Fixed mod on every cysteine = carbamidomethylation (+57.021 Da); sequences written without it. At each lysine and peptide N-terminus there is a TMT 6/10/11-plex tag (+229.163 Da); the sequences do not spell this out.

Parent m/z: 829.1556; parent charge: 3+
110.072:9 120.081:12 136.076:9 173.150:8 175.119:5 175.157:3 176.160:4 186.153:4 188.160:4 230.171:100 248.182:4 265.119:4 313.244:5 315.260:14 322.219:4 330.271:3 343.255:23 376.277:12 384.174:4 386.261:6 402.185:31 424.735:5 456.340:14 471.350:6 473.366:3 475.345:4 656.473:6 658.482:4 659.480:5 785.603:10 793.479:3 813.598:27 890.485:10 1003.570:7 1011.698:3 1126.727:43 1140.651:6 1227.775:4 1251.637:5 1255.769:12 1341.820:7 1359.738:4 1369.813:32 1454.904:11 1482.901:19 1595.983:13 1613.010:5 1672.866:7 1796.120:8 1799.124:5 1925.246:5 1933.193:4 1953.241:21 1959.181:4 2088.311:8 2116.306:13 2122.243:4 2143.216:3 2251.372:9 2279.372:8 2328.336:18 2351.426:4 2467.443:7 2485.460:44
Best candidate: ILKPTDENLLKYYTS
How sure: very high
Modifications: only the fixed ones
Elemental formula: C107[13C]12H192N21[15N]3O32
Protein: Large ribosomal subunit protein uL15m (MRPL15, Q9P015)
Protein positions: 282-296
Organism: Homo sapiens
Residues whose order the peaks leave open: P4-T5, T14-S15
Peak assignments:
  136.076 Imm-Y
  230.171 intact tag
  265.119 int YT
  315.260 a1
  343.255 b1
  456.340 b2
  471.350 int LK
  785.603 a3
  813.598 b3
  890.485 y5
  1003.570 y6
  1011.698 b5
  1126.727 b6
  1227.775 a7
  1255.769 b7
  1341.820 a8
  1359.738 y9
  1369.813 b8
  1454.904 a9
  1482.901 b9
  1595.983 b10
  1672.866 y12
  1925.246 a11
  1953.241 b11
  2088.311 a12
  2116.306 b12
  2143.216 y14
  2251.372 a13
  2279.372 b13
  2485.460 parent

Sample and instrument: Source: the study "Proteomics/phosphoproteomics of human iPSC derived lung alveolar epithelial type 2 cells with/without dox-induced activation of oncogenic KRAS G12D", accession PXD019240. Taxonomy: Homo sapiens. Conditions of this sample: strain: iPSC line with NKX2-1 GFP and SFTPC tdTomato reporters; material: iPSC-derived alveolar epithelial type 2 cells; genotype: doxycycline-inducible KRAS G12D in AAVS1; extract: whole proteome; tmt mix: doxycycline vs vehicle. Proteins were proteolysed with trypsin. MS used: Q Exactive HF-X. Processing: isotope clusters collapsed and converted to charge 1; other peaks left as measured.